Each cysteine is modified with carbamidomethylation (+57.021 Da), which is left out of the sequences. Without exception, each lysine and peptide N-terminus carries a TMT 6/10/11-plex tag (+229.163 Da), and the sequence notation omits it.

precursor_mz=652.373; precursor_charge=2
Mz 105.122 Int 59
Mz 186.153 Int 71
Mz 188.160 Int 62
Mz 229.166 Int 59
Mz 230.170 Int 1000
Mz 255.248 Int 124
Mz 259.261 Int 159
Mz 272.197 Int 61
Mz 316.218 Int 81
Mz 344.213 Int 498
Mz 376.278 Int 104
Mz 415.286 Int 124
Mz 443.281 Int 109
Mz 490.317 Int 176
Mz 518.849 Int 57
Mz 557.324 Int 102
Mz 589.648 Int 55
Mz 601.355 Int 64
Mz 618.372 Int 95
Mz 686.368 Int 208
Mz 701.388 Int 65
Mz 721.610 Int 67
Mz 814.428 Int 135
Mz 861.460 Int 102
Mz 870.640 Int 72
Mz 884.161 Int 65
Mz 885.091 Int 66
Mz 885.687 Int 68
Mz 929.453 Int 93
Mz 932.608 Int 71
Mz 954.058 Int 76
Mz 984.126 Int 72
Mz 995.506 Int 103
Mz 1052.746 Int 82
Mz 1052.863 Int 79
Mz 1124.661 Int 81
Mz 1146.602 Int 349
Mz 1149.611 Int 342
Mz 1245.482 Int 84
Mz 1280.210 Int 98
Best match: NVNEQNK (prob. 0.98)
Theoretical neutral mass: 1302.7298 Da
Matched intensity: 51%
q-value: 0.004
Neutral mass: 1302.731 Da
Fragment assignments: {"y1": 376.278, "y2": 490.317, "y3": 618.372, "y5": 861.460, "b1": 344.213, "b2": 443.281, "b3": 557.324, "b4": 686.368, "b5": 814.428, "y3-NH3": 601.355, "a1": 316.218, "a2": 415.286, "whole tag": 230.170}

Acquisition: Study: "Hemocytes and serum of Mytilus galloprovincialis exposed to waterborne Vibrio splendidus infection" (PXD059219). The sample was sourced from Mytilus galloprovincialis. Experimental condition: run type: fraction series; material: hemocytes; tmt mix: 5 control and 5 Vibrio splendidus infected pools; fraction: high pH fraction 4. Proteins were digested with trypsin. The spectra were recorded on LTQ Orbitrap Elite.